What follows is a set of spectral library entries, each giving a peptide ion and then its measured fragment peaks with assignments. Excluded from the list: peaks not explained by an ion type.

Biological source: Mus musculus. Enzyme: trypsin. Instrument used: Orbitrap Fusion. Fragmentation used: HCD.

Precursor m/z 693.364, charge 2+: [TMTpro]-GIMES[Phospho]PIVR
175.119(20%) "y1"
257.160(4%) "y2-NH3"
274.187(6%) "y2"
362.236(4%) "b1"
447.326(3%) "a2"
467.298(3%) "y4-NH3"
475.320(7%) "b2"
484.324(39%) "y4"
553.345(4%) "y5-H3PO4"
606.360(8%) "b3"
644.374(100%) "parent-H3PO4^2"
735.402(5%) "b4"
804.425(17%) "b5-H3PO4"
813.427(2%) "y7-H3PO4"
1014.567(4%) "b7-H3PO4"
1113.620(4%) "b8-H3PO4"
Probability: 99%